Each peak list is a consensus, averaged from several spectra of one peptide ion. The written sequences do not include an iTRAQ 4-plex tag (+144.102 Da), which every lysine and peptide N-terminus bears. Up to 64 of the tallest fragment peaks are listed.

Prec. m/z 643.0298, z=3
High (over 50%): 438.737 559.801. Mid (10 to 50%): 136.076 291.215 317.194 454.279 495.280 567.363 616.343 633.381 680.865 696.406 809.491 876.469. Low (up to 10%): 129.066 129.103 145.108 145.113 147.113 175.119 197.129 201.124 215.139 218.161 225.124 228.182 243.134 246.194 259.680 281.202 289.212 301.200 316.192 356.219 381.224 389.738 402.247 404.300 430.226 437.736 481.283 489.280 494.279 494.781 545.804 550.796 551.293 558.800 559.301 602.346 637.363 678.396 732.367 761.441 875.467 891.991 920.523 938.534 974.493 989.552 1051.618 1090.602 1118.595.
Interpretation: TKDQDLEIELYK
Match probability: 0.99
Theoretical neutral mass: 1926.0675 Da | Share of listed intensity explained: 83% | Backbone bonds with an ion: 10 of 11 | Order taken from the database: T1-K2
Matched peaks:
- b5^2+, 438.737
- b7^2+, 559.801
- y1, 291.215
- y2, 454.279
- b3^2+, 317.194
- y3, 567.363
- y4, 696.406
- b6^2+, 495.280
- b9^2+, 680.865
- y5, 809.491
- imm(Y), 136.076
- b3, 633.381
- b8^2+, 616.343
- b5, 876.469
- b4^2+, 381.224
- int(LE), 243.134
- y4-H2O, 678.396
- intact tag, 145.108
- int(LE-CO), 215.139
- b7, 1118.595
- y6, 938.534
- b6, 989.552
- b5-NH3^2+, 430.226
- y7, 1051.618
- b7-NH3^2+, 551.293
- b4, 761.441
- b7-H2O^2+, 550.796
- int(LE-H2O), 225.124
- a1, 218.161
- b2^2+, 259.680
- int(LEI), 356.219
- y6-H2O, 920.523
- a7, 1090.602

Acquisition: Species sampled: Plasmodium falciparum. The data were collected using HCD fragmentation.